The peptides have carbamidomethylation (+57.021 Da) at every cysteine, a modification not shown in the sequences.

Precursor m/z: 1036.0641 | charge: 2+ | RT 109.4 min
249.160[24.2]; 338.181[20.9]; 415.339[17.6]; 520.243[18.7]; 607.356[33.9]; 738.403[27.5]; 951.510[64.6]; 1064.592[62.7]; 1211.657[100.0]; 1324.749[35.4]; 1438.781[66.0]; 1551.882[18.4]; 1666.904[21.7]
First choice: LYQDLNLFLNVMGLVYR [0.90]
PTMs: none; Elemental formula: C97H151N23O25S; Monoisotopic mass: 2070.0972 Da; Explained intensity: 97%; Precursor neutral mass: 2070.114 Da; Residues the ladder does not order: L1-Q3, N10-V11, G13-V15, Y16-R17
Assignments: 249.160 a2, 338.181 y2, 520.243 b4, 607.356 y5, 738.403 y6, 951.510 y8, 1064.592 y9, 1211.657 y10, 1324.749 y11, 1438.781 y12, 1551.882 y13, 1666.904 y14

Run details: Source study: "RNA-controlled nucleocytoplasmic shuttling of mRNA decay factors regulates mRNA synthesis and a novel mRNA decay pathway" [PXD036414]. Origin (species): Saccharomyces cerevisiae. Recorded for this sample: treatment: anti-FLAG pull-down (bait Xrn1-FLAG); extract: SDS-PAGE in-gel tryptic digest. Protein cleavage by trypsin. Instrument: Q Exactive (fragmentation by HCD).